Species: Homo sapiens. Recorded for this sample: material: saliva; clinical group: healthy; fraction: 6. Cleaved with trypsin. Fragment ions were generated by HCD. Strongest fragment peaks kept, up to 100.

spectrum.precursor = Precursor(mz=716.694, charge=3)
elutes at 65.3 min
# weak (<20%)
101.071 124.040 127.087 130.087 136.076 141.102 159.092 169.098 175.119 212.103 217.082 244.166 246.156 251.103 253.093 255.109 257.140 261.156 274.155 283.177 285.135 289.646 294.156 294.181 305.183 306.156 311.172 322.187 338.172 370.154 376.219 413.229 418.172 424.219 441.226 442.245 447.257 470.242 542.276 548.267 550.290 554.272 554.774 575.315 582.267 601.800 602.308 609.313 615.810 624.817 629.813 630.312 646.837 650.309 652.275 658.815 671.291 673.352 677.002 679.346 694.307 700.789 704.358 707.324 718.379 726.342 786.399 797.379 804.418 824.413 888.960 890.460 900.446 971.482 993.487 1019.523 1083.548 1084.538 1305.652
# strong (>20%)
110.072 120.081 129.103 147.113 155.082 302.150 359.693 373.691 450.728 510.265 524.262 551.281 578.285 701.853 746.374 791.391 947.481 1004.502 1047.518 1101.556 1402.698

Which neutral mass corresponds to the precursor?
With 1.00728 as the proton mass, (m/z − 1.00728) × 3 = 2147.060 Da.

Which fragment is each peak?
101.071: Q immonium
110.072: H immonium
120.081: F immonium
127.087: int(PG-CO)
129.103: y1-H2O
130.087: y1-NH3
141.102: int(PA-CO)
147.113: y1
155.082: int(PG)
169.098: int(PA)
212.103: int(PGG)
217.082: int(SQ(+0.98))
257.140: a2
285.135: b2
289.646: b5 2+
294.156: int(GVH)
302.150: int(PGF)
305.183: y3
306.156: int(HPA)
311.172: int(PGGV)
338.172: b6 2+
373.691: b7 2+
376.219: y4
413.229: a4
441.226: b4
447.257: y5
450.728: b9 2+
470.242: int(PAPGF)
524.262: b10 2+
542.276: y12-H2O 2+
550.290: a5
551.281: y12 2+
575.315: y6
578.285: b5
615.810: y13-H2O 2+
624.817: y13 2+
629.813: b13 2+
630.312: b13 2+ iso1
679.346: b14 2+
701.853: y15 2+
704.358: y7
718.379: a7
746.374: b7
791.391: y8
890.460: y9
900.446: b9
947.481: y10
1004.502: y11
1019.523: a10
1047.518: b10
1083.548: y12-H2O
1084.538: y12-NH3
1101.556: y12
1305.652: y14
1402.698: y15

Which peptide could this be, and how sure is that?
HFGVHPAPGFPGGVSQ(+0.98)QAAGTK
Probability correct: 95%
Not ruled out: HFGVHPAPGFPGGVSQQ(+0.98)AAGTK (5%)

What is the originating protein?
Ubiquitin thioesterase OTU1 (YOD1, Q5VVQ6), residues 9 to 30.